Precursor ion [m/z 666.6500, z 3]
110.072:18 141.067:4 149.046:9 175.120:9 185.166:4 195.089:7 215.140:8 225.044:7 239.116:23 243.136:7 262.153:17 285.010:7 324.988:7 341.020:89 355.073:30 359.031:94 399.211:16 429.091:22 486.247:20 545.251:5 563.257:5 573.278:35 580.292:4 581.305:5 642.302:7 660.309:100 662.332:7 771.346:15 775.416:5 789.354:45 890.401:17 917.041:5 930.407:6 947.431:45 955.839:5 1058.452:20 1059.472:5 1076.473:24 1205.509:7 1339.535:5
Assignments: 175.120 [y1+ +R], 262.153 [y2+ +S], 399.211 [y3+ +H], 486.247 [y4+ +S], 573.278 [y5+ +S], 660.309 [y6+ +S], 789.354 [y7+ +E], 890.401 [y8+ +T], 947.431 [y9+ +G], 1076.473 [y10+ +E], 1205.509 [y11+ +E], 642.302 [y6-H2O+], 771.346 [y7-H2O+], 930.407 [y9-NH3+], 1058.452 [y10-H2O+], 563.257 [b5-H2O+], 662.332 [b6-H2O+], 775.416 [b7-H2O+], 215.140 [int(LE-CO)], 239.116 [int(TH)], 243.136 [int(LE)], 110.072 [imm(H)]
Proposed peptide: (ac)-GTHKDVLEEGTESSSHSR (confidence 0.99)
Modifications: acetylation on the N-terminus; Elemental formula: C80H128N26O34; Calculated monoisotopic mass: 1996.9086 Da; Mass error: +9.8 ppm; Matched intensity: 59%; Bond coverage: 11 of 17; Neutral mass: 1996.928 Da

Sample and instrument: The analysed material came from Homo sapiens. The protease here was trypsin. Fragmentation by HCD.